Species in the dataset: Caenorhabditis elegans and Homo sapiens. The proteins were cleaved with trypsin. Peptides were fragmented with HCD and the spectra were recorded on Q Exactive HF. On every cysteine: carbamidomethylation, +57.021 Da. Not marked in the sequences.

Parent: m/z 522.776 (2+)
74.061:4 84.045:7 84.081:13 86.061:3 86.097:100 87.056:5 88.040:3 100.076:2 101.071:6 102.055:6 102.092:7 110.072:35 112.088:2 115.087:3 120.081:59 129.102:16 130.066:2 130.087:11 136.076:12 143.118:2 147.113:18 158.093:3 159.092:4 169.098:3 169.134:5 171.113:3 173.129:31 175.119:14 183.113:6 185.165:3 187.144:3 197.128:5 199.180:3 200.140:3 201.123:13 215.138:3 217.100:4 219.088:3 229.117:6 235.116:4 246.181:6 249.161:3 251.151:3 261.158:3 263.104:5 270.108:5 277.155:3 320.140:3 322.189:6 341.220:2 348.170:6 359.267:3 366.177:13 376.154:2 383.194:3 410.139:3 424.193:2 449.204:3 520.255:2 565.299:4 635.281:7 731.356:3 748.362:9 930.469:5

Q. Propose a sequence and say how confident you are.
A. FDM[+15.9949]IYIVK
Match probability: 98%
Competing matches: none found

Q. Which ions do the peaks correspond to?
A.
84.081	imm K-17
86.097	imm L/I
88.040	imm D
120.081	imm F
129.102	y1-18
130.087	y1-17
136.076	imm Y
147.113	y1
246.181	y2
249.161	int. IY-28
263.104	b2
277.155	int. IY
359.267	y3
376.154	int. DM[+15.9949]I
410.139	b3
424.193	int. M[+15.9949]IY

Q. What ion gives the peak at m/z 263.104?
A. m/z 263.104 is assigned as b2, that is, the first 2 residues (FD), charge 1+.

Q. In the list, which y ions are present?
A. y1, y2 and y3.